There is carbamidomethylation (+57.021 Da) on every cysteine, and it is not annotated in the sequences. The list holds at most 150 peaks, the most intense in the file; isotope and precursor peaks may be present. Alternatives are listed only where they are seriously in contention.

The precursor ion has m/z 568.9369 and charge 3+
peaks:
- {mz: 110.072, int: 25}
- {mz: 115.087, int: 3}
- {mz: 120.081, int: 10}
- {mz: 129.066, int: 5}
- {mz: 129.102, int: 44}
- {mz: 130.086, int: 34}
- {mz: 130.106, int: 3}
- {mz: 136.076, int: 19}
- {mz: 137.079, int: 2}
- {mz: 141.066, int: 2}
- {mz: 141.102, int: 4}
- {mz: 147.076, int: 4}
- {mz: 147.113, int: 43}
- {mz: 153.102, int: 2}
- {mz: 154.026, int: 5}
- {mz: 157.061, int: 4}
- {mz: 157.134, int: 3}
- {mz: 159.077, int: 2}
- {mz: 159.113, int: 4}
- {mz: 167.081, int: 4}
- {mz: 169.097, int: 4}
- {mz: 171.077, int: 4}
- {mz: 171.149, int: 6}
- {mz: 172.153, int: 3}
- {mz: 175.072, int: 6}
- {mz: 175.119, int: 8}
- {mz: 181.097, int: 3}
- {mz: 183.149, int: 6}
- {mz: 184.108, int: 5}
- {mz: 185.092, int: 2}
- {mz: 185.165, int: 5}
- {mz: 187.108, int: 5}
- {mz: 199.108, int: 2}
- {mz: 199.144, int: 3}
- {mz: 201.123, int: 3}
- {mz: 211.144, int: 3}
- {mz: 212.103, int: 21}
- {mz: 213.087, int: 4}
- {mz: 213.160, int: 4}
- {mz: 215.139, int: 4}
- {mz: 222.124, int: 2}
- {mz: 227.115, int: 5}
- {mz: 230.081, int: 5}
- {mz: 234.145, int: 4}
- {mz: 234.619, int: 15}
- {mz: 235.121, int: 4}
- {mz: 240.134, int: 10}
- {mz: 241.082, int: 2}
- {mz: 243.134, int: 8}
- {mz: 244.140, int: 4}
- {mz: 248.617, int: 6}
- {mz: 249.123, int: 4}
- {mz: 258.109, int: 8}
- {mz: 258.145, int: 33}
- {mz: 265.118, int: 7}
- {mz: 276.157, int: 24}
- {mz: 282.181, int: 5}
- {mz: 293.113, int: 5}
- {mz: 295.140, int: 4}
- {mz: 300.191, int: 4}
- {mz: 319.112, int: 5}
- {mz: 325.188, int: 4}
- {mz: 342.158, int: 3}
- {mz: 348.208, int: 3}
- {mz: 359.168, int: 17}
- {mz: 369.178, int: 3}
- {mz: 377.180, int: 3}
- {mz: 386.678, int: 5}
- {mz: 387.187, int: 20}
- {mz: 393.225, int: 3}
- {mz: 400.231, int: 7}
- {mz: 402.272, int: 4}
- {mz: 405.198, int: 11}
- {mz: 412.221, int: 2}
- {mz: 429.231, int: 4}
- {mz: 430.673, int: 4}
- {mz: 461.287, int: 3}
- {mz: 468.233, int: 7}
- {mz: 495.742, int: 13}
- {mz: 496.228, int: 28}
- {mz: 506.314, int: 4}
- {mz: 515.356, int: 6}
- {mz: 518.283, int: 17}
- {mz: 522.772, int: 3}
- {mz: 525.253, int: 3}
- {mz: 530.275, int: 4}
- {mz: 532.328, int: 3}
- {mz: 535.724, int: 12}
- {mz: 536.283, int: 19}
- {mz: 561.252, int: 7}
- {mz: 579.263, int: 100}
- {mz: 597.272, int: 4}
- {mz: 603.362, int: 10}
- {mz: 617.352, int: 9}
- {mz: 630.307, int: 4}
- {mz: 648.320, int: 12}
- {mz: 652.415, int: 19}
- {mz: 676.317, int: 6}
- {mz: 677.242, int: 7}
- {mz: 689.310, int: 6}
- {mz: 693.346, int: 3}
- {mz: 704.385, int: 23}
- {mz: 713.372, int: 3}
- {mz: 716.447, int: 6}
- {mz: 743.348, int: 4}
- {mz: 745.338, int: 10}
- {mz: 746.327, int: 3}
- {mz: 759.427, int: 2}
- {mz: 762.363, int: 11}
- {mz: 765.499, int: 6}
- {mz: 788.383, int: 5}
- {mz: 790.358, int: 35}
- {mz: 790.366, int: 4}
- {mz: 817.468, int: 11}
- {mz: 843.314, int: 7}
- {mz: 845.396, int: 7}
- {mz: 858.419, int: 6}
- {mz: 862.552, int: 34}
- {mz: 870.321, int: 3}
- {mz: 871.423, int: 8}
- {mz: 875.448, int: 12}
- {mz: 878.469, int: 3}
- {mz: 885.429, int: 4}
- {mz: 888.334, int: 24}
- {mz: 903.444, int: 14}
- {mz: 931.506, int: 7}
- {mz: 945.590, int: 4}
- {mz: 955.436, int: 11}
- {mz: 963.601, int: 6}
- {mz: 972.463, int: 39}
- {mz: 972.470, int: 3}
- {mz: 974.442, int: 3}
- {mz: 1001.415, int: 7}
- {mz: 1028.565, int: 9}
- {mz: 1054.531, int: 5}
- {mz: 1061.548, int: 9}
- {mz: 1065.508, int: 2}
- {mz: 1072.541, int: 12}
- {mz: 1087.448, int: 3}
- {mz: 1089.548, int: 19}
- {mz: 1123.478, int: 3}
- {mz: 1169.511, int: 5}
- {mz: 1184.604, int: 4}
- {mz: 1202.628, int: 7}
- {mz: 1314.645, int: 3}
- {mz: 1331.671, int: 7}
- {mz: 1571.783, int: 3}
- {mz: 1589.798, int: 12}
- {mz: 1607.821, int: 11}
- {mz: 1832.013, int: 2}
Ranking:
1. SRDHT(ph)PNLSVIEEK | very strong
Modified residues: phosphorylation on T5
Calculated monoisotopic mass: 1703.7880 Da
Precursor mass error: +0.5 ppm
Explained intensity: 55%
Backbone bonds with an ion: 11 of 13
Species: Spodoptera frugiperda
Stretches of unproven order: S1-D3
Fragment annotation:
ion	m/z
imm H	110.072
y1-18	129.102
y1-17	130.086
y1-18 isotope	130.106
y1	147.113
int. SV-28	159.113
int. SV-18	169.097
int. PN-28	184.108
int. VI-28	185.165
int. SV	187.108
int. LS	201.123
int. PN	212.103
int. VI	213.160
int. IE-28	215.139
b2-17	227.115
int. IE	243.134
b4(2+)	248.617
y2-18	258.145
y2	276.157
int. LSV-18	282.181
int. LSV	300.191
int. PNL	325.188
b3	359.168
y3-18	387.187
y7-18(2+)	400.231
y3	405.198
int. PNLS	412.221
a4	468.233
b9-98(2+)	495.742
b4	496.228
y4	518.283
b9-18(2+)	535.724
prec-98(3+)	536.283
b5-98	579.263
y5	617.352
b6-98	676.317
b5	677.242
y6	704.385
b7-98	790.358
y7	817.468
b7-18	870.321
b7	888.334
b8-98	903.444
y8	931.506
b8	1001.415
y9	1028.565
b10-98	1089.548
b10-18	1169.511
b11-98	1202.628
b12-98	1331.671

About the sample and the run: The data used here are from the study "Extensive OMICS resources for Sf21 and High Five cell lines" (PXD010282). Species listed for the study: Spodoptera frugiperda and Trichoplusia ni. Recorded for this sample: strain: Sf21; material: cells; extract: tryptic peptides, high pH reversed-phase prefractionated; method: MaxQuant Andromeda peak list, HCD FTMS. enzyme=trypsin. The peak lists were processed by MaxQuant, which moves fragments of known charge to their 1+ m/z.